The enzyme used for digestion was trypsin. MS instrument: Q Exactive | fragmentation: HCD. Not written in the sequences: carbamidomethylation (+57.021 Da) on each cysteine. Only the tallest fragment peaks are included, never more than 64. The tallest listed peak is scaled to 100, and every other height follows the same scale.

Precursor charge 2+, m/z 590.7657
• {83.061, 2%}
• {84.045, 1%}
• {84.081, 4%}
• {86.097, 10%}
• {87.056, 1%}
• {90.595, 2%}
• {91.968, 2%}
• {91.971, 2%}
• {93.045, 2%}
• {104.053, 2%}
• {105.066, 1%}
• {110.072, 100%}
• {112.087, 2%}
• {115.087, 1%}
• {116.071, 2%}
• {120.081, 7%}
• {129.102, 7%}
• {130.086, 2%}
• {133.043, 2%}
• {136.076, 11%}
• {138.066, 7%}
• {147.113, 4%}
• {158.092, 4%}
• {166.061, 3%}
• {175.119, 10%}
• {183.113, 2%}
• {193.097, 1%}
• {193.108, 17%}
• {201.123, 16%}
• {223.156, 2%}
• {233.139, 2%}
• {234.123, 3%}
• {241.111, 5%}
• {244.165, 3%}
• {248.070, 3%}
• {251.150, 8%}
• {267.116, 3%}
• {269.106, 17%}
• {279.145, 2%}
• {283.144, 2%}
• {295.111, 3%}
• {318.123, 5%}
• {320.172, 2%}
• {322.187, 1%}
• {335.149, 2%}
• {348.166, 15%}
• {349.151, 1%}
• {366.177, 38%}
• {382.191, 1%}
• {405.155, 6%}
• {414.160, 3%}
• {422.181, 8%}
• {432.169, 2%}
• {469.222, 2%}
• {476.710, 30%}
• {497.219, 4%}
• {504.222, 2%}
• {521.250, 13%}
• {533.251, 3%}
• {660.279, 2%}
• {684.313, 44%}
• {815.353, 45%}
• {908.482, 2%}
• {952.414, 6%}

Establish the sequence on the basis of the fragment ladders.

The precursor at m/z 590.7657 with charge 2+ has a neutral mass of 1179.517 Da.

y series, reading in from the C-terminus, initial value water plus a proton (19.018):
y1 175.119: +156.101 = R
y2 335.149: +160.030 = C(+57.02)
y3 422.181: +87.032 = S
y4 521.250: +99.069 = V
y5 684.313: +163.063 = Y
y6 815.353: +131.040 = M
y7 952.414: +137.061 = H
Last y -> MH+ (whole peptide): 228.11 = a gap that fits D + L/I, or E + V, or M + P (order open)

The b-ion series, read from the N-terminus, with a start of 1.007 (one proton):
b 366.177: +365.170 = a stretch that the mass alone does not identify
b 497.219: +131.042 = M
b 660.279: +163.060 = Y

That gives <228.11>HMYVSCR; these steps do not settle the rest.

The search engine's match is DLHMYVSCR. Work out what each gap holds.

228.11 Da is DL, whose residues add up to 228.111.
Whole peptide: calculated 1179.516 Da, measured 1179.517.

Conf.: 0.99
Peak assignments: 175.12 y1; 335.15 y2; 422.18 y3; 521.25 y4; 684.31 y5; 815.35 y6; 952.41 y7; 476.71 y7++; 533.25 y8++; 366.18 b3; 497.22 b4; 660.28 b5; 158.09 y1-NH3; 318.12 y2-NH3; 405.16 y3-NH3; 504.22 y4-NH3; 348.17 b3-H2O; 201.12 a2; 469.22 a4; 223.16 int(LH-CO); 241.11 int(HM-CO); 248.07 int(SC); 251.15 int(LH); 267.12 int(MY-CO); 269.11 int(HM); 295.11 int(MY); 382.19 int(LHM); 432.17 int(HMY); 86.10 L/I immonium; 104.05 M immonium; 110.07 H immonium; 112.09 R-NH3 immonium; 133.04 C(cam) immonium; 136.08 Y immonium